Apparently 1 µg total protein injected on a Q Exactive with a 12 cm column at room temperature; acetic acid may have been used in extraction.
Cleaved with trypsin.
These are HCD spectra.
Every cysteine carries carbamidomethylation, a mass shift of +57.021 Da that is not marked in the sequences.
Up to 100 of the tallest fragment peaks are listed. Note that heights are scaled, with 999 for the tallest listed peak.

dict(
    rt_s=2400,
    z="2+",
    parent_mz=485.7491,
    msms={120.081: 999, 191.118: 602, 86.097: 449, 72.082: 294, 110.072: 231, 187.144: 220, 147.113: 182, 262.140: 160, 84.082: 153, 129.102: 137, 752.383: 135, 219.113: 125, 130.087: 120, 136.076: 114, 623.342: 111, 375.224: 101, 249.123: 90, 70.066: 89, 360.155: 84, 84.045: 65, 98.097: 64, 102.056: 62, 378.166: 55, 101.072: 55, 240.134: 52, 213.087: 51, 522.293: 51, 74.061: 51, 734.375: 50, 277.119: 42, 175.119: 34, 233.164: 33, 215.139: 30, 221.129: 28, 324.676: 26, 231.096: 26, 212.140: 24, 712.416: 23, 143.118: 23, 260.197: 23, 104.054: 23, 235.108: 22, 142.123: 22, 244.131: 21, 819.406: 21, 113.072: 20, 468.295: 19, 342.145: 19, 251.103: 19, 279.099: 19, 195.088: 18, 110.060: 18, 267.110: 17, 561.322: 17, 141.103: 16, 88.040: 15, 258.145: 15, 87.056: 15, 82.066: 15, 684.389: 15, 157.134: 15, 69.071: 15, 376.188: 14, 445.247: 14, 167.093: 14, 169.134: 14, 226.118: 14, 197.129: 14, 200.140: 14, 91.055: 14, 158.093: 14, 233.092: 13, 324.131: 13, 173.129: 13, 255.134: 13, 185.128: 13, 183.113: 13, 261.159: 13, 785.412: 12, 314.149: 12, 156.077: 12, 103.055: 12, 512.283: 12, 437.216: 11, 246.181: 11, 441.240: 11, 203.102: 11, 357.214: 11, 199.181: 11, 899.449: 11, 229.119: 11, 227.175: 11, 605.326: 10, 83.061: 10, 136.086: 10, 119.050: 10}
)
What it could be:
- AFETFIDK: 0.99
PTMs: none
Share of listed intensity explained: 67%
Bonds covered: 7 of 7
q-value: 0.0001
Order taken from the database: none
Assigned peaks:
mz,ion
74.061,imm T
84.045,imm E-H2O
84.082,imm K-NH3
86.097,imm L/I
88.040,imm D
102.056,imm E
120.081,imm F
129.102,y(1)-H2O
130.087,y(1)-NH3
147.113,y(1)
191.118,a(2)
203.102,ET-CO internal
213.087,ET-H2O internal
219.113,b(2)
221.129,TF-CO internal
229.119,ID internal
231.096,ET internal
233.164,FI-CO internal
244.131,y(2)-H2O
249.123,TF internal
261.159,FI internal
262.140,y(2)
277.119,FE internal
357.214,y(3)-H2O
360.155,FET-H2O internal
375.224,y(3)
376.188,FID internal
378.166,FET internal
522.293,y(4)
605.326,y(5)-H2O
623.342,y(5)
734.375,y(6)-H2O
752.383,y(6)
899.449,y(7)